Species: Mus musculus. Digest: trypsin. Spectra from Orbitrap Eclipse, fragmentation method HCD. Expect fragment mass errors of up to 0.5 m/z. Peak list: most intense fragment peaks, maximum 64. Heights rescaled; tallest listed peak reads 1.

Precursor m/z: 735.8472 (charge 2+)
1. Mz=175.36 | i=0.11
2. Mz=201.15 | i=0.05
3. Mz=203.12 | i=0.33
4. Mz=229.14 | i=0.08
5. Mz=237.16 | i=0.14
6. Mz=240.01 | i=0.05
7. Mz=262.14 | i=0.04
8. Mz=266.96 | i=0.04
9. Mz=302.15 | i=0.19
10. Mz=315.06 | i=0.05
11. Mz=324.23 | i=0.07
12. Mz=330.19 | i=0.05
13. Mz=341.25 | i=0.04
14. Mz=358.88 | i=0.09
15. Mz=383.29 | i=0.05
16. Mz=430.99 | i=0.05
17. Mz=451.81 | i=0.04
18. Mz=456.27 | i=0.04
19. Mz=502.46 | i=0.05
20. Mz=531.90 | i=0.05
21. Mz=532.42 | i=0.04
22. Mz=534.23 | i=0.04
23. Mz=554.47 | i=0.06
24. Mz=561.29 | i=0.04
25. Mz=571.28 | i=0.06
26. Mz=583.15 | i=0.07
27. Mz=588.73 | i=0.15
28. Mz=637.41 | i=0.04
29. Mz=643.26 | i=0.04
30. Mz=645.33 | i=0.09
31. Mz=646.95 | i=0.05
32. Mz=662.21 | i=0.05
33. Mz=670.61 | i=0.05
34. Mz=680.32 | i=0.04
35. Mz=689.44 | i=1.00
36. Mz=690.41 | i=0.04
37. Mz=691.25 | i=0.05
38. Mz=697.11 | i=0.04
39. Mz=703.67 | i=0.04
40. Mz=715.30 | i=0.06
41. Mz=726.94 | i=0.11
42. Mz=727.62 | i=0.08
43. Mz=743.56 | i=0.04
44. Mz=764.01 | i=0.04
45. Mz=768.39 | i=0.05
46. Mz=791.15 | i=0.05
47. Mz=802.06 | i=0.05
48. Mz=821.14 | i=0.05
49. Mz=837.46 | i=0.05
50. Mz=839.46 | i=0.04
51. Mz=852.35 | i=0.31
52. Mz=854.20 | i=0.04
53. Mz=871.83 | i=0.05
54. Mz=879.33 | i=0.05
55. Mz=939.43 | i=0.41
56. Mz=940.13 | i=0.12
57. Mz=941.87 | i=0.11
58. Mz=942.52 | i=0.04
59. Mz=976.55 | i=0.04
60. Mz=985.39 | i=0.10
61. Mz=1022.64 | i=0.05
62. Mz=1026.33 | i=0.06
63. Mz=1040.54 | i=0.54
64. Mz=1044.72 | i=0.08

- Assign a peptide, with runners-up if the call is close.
  AMVETSYPSQTTR
Probability correct: 99%

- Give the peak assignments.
  y1 or a2 = 175.36 | b2 = 203.12 | b3 = 302.15 | b5 = 532.42 | y6 = 689.44 | y6 isotope = 690.41 | precursor-H2O(2+) = 726.94 | y7 = 852.35 | b8 = 879.33 | y8 = 939.43 | y9-H2O = 1022.64 | y9 = 1040.54

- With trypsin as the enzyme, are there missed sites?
  Missed cleavages: none.

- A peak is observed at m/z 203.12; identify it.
  The signal at m/z 203.12 corresponds to b2, namely the first 2 residues (AM), charge 1+.

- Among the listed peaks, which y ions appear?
  y6, y7, y8 and y9.

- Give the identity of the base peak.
  The m/z 689.44 peak is y6, meaning the last 6 residues (PSQTTR), charge 1+.